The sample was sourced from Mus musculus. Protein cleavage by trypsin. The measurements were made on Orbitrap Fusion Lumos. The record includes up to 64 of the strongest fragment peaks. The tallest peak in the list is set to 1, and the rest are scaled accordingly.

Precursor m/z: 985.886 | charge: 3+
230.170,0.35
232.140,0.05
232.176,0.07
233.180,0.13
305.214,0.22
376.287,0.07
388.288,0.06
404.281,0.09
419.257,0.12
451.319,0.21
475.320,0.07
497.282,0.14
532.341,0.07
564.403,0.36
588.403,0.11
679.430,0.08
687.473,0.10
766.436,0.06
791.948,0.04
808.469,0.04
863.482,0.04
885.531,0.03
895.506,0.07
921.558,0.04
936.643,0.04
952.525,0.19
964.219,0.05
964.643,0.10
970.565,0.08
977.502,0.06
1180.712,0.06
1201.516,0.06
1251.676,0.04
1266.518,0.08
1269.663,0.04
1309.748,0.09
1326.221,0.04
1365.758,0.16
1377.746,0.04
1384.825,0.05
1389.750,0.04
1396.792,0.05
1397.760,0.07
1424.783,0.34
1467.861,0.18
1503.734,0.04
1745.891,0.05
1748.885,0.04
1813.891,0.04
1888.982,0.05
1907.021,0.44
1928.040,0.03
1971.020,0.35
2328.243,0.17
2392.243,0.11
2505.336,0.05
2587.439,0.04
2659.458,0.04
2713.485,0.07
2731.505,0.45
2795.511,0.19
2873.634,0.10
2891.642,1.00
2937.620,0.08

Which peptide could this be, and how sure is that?
[TMTpro]-NLK[TMTpro]SEEDM[Oxidation]K[TMTpro]GSEDLK[TMTpro]
Match probability: 99%

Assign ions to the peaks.
305.214 tag ion, 419.257 b1, 451.319 y1, 532.341 b2, 564.403 y2, 679.430 y3, 766.436 y8(2+), 808.469 y4, 895.506 y5, 936.643 a3, 952.525 y6, 964.643 b3, 1180.712 b5, 1309.748 b6, 1384.825 y7, 1396.792 a7, 1424.783 b7, 1467.861 y8-CH4SO, 2328.243 b13-CH4SO, 2392.243 b13, 2505.336 b14

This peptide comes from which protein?
Myoglobin (Mb, P04247), residues 49 to 63.